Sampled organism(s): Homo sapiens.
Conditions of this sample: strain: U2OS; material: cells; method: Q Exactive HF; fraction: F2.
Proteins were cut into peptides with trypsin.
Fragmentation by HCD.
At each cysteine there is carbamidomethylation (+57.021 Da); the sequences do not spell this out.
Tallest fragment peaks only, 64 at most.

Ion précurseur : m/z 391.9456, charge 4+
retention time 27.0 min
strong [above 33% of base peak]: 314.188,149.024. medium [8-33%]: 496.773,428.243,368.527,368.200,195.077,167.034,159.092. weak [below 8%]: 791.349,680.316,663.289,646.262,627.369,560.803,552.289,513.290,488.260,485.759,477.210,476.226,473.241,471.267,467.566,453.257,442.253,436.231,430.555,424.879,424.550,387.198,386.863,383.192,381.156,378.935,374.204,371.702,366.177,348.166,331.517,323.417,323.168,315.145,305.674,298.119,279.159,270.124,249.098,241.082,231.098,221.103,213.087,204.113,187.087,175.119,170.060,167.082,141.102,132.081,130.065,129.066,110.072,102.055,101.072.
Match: EEWQHLDPAQRR [99%]
Modified residues: none
Precursor mass error: -0.6 ppm
Matched intensity: 55%
Backbone bonds with an ion: 7 of 11
Organism: Homo sapiens
Measured neutral mass: 1563.753 Da
Annotation:
y(5)^2	314.188
immonium W	159.092
y(8)^2	496.773
y(7)^2	428.243
DP internal	213.087
y(10)^3	436.231
b(2)-H2O	241.082
HLD internal	366.177
y(5)-NH3^2	305.674
immonium H	110.072
y(9)^2	560.803
y(1)	175.119
y(9)-NH3^2	552.289
y(5)	627.369
y(8)^3	331.517
y(6)^2	371.702
a(1)	102.055
WQ internal	315.145
a(2)	231.098
y(3)-NH3	442.253
PAQR internal	453.257
y(9)^3	374.204
immonium Q	101.072
y(4)-NH3	513.290
y(8)-NH3^2	488.260